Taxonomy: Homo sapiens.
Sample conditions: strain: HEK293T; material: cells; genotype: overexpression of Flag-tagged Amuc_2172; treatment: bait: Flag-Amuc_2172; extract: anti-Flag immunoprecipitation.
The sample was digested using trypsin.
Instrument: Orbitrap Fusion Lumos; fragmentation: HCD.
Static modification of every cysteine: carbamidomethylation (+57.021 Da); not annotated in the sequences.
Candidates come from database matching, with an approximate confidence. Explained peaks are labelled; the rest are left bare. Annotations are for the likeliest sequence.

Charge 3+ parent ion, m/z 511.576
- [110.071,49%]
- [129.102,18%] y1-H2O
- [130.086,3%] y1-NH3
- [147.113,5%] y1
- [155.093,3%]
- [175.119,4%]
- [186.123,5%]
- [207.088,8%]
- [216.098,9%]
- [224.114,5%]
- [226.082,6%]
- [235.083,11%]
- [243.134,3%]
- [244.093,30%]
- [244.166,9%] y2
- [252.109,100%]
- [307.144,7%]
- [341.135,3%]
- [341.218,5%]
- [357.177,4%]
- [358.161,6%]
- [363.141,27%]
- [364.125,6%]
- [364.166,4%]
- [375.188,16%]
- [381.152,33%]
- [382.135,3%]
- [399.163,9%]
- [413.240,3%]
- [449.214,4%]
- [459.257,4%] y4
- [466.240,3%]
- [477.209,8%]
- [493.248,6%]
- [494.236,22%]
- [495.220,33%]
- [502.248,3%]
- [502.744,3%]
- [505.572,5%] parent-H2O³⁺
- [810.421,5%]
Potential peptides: {"EEEKEGEDKSQPK": "90%"}
Modifications: none
Chemical formula: C62H101N17O28
Cleavages seen: 3 of 12
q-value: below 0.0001
Protein match: Protein phosphatase 1 regulatory subunit 12A (PPP1R12A, O14974)
Residues: 826-838
Protein's organism: Homo sapiens
Order taken from the database: E1-K9, S10-Q11